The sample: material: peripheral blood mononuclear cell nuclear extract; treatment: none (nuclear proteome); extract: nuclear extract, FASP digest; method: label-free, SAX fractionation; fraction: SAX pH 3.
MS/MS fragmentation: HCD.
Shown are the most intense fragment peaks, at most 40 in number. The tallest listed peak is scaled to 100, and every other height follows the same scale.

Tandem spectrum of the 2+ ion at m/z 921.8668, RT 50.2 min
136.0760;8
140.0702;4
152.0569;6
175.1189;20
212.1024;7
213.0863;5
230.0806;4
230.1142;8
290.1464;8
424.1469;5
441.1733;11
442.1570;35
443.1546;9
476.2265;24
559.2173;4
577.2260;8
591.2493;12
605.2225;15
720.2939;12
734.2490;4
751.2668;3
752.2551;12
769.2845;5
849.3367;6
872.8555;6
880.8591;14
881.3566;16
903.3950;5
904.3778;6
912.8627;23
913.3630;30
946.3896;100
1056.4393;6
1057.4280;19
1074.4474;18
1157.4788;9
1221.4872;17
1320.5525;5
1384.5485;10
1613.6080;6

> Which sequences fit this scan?
QTNDYM(ox)QPEEDWDR (confidence 99%)

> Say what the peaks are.
136.08: immonium Y
175.12: y1
212.10: b2-H2O
213.09: b2-NH3
230.11: b2
290.15: y2
441.17: b4-H2O
442.16: b4-NH3
476.23: y3
591.25: y4
605.22: b5-NH3
720.29: y5
751.27: b6-H2O
752.26: b6-NH3
769.28: b6
849.34: y6
912.86: p-H2O++
913.36: p-NH3++
946.39: y7
1056.44: y8-H2O
1057.43: y8-NH3
1074.45: y8
1157.48: y9-CH4SO
1221.49: y9
1320.55: y10-CH4SO
1384.55: y10
1613.61: y12

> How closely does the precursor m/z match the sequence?
Calculated m/z 921.8654 implies an error of +1.5 ppm.